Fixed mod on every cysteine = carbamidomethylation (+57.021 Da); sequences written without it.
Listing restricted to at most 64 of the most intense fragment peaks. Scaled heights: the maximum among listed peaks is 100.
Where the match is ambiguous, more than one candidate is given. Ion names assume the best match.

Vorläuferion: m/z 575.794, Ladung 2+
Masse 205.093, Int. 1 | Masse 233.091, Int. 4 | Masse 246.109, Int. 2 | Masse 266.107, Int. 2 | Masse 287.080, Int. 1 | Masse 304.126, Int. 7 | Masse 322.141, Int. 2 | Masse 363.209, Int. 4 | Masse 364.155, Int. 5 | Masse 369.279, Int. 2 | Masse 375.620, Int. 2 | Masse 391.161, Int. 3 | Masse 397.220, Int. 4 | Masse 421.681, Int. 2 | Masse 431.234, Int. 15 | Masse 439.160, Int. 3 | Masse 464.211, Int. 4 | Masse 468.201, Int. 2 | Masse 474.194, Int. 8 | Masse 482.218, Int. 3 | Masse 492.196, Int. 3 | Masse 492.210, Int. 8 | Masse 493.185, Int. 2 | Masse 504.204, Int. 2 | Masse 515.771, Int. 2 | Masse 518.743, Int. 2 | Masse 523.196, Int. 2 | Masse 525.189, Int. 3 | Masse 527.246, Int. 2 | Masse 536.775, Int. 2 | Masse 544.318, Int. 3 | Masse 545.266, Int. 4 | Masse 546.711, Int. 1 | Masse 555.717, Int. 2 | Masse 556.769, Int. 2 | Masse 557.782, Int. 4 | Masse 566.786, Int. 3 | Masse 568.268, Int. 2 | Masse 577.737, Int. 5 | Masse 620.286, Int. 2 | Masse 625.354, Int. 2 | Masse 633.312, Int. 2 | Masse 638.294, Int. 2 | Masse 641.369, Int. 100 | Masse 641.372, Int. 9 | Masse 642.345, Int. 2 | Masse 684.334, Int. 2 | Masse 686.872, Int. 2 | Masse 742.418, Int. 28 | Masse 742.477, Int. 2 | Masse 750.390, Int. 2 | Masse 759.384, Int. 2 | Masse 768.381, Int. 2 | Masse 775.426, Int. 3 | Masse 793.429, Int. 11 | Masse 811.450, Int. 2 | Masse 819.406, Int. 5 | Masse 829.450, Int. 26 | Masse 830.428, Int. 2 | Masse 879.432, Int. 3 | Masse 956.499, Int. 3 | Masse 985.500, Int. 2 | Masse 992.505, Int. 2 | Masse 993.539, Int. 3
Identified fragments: 431.234 (y5); 544.318 (y6); 641.372 (y7); 742.418 (y8); 829.450 (y9); 992.505 (y10); 322.141 (b3); 304.126 (b3-18); 391.161 (b4-18); 492.210 (b5-18); 566.786 (precursor-18(2+))
Top candidate: GTYSTPIGGAAR, probability 0.99
Monoisotopic mass: 1149.5778 Da; Backbone bonds with an ion: 6 of 11; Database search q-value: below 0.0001; Source protein: TonB dependent receptor (CCNA_02743, A0A0H3C9W4); Residues: 131-142; Protein's organism: Caulobacter vibrioides; Precursor neutral mass: 1149.573 Da; Order taken from the database: G1-T2, G8-R12

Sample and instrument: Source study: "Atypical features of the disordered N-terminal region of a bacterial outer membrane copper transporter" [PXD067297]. The material is from Caulobacter vibrioides NA1000. Experimental condition: strain: NA1000; medium: PYE. Digest: trypsin. Measurements were performed with timsTOF Pro as the instrument.